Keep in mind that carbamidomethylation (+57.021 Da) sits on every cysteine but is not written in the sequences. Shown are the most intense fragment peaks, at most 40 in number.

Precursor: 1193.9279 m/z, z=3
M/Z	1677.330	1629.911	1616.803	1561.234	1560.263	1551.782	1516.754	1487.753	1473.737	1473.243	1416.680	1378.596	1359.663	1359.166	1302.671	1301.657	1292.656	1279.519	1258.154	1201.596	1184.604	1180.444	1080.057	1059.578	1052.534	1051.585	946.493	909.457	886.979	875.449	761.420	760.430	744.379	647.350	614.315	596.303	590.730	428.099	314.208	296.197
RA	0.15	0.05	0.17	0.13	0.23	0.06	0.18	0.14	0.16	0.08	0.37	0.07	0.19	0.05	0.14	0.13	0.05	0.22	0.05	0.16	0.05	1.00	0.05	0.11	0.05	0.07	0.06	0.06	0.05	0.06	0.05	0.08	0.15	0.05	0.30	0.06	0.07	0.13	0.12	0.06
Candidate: ILSFSSLN[Deamidated]DSLNELQTTVEGQGADLADLGATKDR [98%]
Modifications: deamidation on N8 | Error: +0.9 ppm | Share of listed intensity explained: 58% | Taxon: Homo sapiens | Precursor neutral mass: 3578.762 Da | Order not shown by the fragments: L14-V18, G20-Q21, G22-D24, G29-R34
Assignments:
- 647.350: y6
- 760.430: y7
- 875.449: y8
- 946.493: y9
- 1059.578: y10
- 1302.671: y13
- 1487.753: y15
- 744.379: y15++
- 1616.803: y16
- 1080.057: y21++
- 1201.596: y23++
- 1258.154: y24++
- 1301.657: y25++
- 1359.166: y26++
- 1416.680: y27++
- 1473.243: y28++
- 1516.754: y29++
- 1560.263: y30++
- 1677.330: y32++
- 314.208: b3
- 1292.656: b12
- 614.315: y12-H2O++
- 296.197: b3-H2O
- 1473.737: y28++ 13C

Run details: Sample from Homo sapiens. Experimental condition: material: lung tissue; clinical group: lung adenocarcinoma tumor; method: nanoLC-MS/MS, Q Exactive Plus, data-dependent, label-free. Fragmentation type: HCD.